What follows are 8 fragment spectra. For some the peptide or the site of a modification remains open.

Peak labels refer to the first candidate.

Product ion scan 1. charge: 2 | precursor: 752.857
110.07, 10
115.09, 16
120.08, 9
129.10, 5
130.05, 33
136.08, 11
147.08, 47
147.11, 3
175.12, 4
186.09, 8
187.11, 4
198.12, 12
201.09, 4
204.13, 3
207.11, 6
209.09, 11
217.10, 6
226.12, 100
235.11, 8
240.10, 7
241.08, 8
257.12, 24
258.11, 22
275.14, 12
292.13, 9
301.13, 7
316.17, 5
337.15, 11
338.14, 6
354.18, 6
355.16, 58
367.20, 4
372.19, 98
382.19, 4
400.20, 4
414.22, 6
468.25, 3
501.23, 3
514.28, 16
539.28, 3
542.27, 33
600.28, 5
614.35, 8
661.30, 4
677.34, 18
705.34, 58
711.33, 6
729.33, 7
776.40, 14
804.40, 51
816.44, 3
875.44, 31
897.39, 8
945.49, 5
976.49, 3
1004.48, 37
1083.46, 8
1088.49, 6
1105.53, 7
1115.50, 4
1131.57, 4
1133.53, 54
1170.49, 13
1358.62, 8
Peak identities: y1 at 147.08 | y2 at 275.14 | y3 at 372.19 | y4 at 501.23 | b3 at 292.13 | b5 at 542.27 | b6 at 705.34 | b7 at 804.40 | b8 at 875.44 | b9 at 1004.48 | b10 at 1133.53 | y1-17 at 130.05 | y2-18 at 257.12 | y2-17 at 258.11 | y3-18 at 354.18 | y3-17 at 355.16 | a5 at 514.28 | a6 at 677.34 | a7 at 776.40 | a9 at 976.49 | a10 at 1105.53 | internal PQ-28 at 198.12 | internal AE at 201.09 | internal AY-28 at 207.11 | internal PQ at 226.12 | internal AY at 235.11 | internal HY at 301.13 | internal HYV at 400.20 | internal YLH at 414.22 | imm. H at 110.07 | imm. Y at 136.08
First choice: GAYLHYVAEEPQQ (very high)

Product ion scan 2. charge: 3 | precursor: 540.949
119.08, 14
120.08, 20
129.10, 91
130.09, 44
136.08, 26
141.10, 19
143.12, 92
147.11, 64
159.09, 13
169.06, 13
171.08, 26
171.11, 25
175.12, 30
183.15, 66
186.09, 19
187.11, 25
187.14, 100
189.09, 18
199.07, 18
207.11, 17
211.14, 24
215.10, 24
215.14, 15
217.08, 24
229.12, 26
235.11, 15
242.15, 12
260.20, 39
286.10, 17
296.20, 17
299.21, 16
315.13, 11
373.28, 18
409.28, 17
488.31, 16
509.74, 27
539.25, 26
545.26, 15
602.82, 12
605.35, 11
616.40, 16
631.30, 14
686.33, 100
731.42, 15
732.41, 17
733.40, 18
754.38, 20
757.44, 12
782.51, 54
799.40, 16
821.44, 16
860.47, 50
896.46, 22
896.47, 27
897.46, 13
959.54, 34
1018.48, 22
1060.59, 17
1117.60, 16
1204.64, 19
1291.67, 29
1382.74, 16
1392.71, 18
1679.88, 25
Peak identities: y1 at 147.11 | y2 at 260.20 | y3 at 373.28 | y3^2+ at 187.14 | y4 at 488.31 | y5 at 616.40 | y6 at 731.42 | y7 at 860.47 | y8 at 959.54 | y9 at 1060.59 | y10 at 1117.60 | y11 at 1204.64 | y11^2+ at 602.82 | y12 at 1291.67 | y13 at 1392.71 | y14^2+ at 754.38 | b2 at 229.12 | y1-18 at 129.10 | y1-17 at 130.09
First choice: IN(deam)TSSGTVEDKDILK (very high)

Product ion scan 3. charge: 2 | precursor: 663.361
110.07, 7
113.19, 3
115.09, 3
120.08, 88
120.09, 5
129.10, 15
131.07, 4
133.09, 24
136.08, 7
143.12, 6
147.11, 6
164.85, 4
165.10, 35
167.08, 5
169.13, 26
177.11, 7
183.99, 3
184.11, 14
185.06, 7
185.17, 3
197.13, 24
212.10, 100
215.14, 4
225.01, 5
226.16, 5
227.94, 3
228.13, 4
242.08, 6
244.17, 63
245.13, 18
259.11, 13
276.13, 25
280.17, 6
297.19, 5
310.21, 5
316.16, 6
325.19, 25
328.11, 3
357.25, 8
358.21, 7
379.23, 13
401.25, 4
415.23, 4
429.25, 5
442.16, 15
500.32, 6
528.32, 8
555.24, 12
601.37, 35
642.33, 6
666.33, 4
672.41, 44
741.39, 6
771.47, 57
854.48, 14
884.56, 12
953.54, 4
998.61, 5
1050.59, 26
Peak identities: y1 at 147.11 | y2 at 244.17 | y3 at 357.25 | y5 at 601.37 | y6 at 672.41 | y7 at 771.47 | y8 at 884.56 | y9 at 998.61 | b3 at 328.11 | b4 at 442.16 | b5 at 555.24 | y1-18 at 129.10 | y2-18 at 226.16 | internal APF at 316.16 | internal PNI at 325.19 | internal PFL at 358.21 | internal VAPF at 415.23 | internal APFL at 429.25 | imm. F at 120.08
First choice: DDPNIVAPFLPK (very high)

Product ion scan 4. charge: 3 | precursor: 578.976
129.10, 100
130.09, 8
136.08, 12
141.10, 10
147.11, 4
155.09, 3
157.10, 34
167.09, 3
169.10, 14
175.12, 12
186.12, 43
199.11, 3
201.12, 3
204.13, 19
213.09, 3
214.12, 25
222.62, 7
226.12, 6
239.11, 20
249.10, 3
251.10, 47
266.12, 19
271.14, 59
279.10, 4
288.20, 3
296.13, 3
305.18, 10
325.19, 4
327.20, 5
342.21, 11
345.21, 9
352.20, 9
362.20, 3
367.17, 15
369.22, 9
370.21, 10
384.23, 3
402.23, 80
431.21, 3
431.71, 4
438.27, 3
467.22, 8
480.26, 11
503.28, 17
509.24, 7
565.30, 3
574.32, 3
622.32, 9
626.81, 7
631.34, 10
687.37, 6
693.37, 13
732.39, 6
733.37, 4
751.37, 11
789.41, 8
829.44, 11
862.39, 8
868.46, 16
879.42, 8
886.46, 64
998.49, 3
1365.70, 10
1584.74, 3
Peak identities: nothing assigned
First choice: unassigned

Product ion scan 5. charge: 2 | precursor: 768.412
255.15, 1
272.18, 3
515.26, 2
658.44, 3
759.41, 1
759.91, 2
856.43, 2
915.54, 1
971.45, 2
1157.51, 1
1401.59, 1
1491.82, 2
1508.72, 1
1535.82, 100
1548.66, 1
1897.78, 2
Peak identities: y5 at 658.44 | precursor-18^2+ at 759.41 | precursor-17^2+ at 759.91 | precursor at 1535.82
First choice: FNATTVEDLITRR (low)

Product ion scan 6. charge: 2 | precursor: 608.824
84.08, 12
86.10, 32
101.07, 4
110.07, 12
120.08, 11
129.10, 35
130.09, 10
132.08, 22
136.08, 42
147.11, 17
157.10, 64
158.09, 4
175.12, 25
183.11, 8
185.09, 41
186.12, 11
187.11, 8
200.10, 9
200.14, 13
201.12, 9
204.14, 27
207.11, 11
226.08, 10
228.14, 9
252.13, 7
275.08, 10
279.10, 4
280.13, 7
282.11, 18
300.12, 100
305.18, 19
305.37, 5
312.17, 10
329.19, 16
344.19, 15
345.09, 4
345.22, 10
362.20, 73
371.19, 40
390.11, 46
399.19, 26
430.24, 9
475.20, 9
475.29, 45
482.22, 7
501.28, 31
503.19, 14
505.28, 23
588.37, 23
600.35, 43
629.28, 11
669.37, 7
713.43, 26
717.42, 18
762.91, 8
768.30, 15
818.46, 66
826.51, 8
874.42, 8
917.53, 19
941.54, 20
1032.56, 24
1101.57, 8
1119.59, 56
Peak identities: y1 at 147.11 | y2 at 204.14 | y3 at 305.18 | y4 at 362.20 | y5 at 475.29 | y6 at 588.37 | y7 at 717.42 | y8 at 818.46 | y9 at 917.53 | y10 at 1032.56 | y11 at 1119.59 | b2 at 185.09 | b3 at 300.12 | b4 at 399.19 | b6 at 629.28 | y1-18 at 129.10 | y1-17 at 130.09 | y2-18 at 186.12 | y2-17 at 187.11 | y11-18 at 1101.57 | b3-18 at 282.11 | b5-18 at 482.22 | a2 at 157.10 | a4 at 371.19 | internal VT-18 at 183.11 | internal VT at 201.12 | imm. K-17 at 84.08 | imm. L/I at 86.10
First choice: PSDVTEIIGTGK (very high)

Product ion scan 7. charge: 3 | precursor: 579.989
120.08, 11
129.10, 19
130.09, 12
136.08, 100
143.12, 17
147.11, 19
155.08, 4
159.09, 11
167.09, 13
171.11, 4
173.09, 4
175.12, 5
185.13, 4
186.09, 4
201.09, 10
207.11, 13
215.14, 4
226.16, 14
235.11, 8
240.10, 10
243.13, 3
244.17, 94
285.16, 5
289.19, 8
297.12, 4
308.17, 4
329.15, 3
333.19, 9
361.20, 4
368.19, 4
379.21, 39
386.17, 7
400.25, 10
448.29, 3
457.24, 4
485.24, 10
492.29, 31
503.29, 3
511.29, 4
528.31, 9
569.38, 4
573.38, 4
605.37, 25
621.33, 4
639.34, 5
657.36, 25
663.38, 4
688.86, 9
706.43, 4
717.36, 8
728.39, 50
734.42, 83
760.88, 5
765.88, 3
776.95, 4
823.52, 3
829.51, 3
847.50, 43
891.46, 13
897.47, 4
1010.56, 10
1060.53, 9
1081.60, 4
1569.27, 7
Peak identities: y1 at 147.11 | y2 at 244.17 | y4 at 400.25 | y5 at 528.31 | y6 at 657.36 | y7 at 728.39 | y8 at 891.46 | b2 at 185.13 | b3 at 379.21 | b4 at 492.29 | b5 at 605.37 | b6 at 734.42 | b7 at 847.50 | b8 at 1010.56 | b9 at 1081.60 | y1-18 at 129.10 | y1-17 at 130.09 | y2-18 at 226.16 | y5-17 at 511.29 | y6-18 at 639.34 | b3-18 at 361.20 | internal AE-28 at 173.09 | internal QG at 186.09 | internal AE at 201.09 | internal YA-28 at 207.11 | internal IE-28 at 215.14 | internal YA at 235.11 | internal IE at 243.13 | internal QGV at 285.16 | internal LH(cam) at 308.17 | internal AEQ at 329.15 | internal AEQG at 386.17 | imm. Y at 136.08
First choice: ALH(cam)IIELYAEQGVPK (low) / (cam)-ALHIIELYAEQGVPK (very low)
The fragments leave the site open.

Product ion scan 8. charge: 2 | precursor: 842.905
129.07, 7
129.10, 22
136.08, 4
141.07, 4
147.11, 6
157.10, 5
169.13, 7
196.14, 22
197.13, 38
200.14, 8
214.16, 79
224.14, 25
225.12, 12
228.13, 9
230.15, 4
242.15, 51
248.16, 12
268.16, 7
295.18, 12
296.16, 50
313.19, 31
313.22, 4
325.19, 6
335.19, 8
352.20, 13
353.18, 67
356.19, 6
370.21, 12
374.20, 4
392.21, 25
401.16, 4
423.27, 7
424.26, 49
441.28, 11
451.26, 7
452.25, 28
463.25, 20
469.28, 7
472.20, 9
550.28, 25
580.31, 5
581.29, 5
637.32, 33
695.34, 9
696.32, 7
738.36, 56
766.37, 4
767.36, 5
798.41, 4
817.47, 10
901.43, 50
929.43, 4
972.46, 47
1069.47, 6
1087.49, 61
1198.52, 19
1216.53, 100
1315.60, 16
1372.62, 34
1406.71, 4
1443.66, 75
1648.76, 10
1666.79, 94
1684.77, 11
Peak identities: y1 at 147.11 | y2 at 248.16 | y3 at 335.19 | y4 at 392.21 | y5 at 463.25 | y6 at 550.28 | y7 at 637.32 | y8 at 738.36 | y9 at 901.43 | y10 at 972.46 | y11 at 1087.49 | y12 at 1216.53 | y13 at 1315.60 | y14 at 1372.62 | y15 at 1443.66 | b2 at 242.15 | b3 at 313.19 | b4 at 370.21 | b5 at 469.28 | y1-18 at 129.10 | y2-18 at 230.15 | y4-18 at 374.20 | y12-18 at 1198.52 | b2-18 at 224.14 | b2-17 at 225.12 | b3-18 at 295.18 | b3-17 at 296.16 | b4-18 at 352.20 | b4-17 at 353.18 | b5-18 at 451.26 | b5-17 at 452.25 | b6-18 at 580.31 | b6-17 at 581.29 | b7-18 at 695.34 | b7-17 at 696.32 | b8-18 at 766.37 | b8-17 at 767.36 | a2 at 214.16 | a5 at 441.28 | internal AG at 129.07 | internal GV at 157.10 | internal AGV at 228.13 | internal GVED at 401.16 | imm. Y at 136.08
First choice: QLAGVEDAYTSSAGSTK (very high)

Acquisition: The sample under study is from Verticillium dahliae JR2. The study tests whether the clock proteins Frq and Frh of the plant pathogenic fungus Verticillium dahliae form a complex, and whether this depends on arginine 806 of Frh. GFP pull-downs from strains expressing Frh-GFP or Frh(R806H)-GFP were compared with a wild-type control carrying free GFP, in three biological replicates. Enzymatic digestion was performed using trypsin. Data acquired on Q Exactive HF. Multiply charged fragments may be listed at their singly charged m/z, since the data were charge-deconvoluted.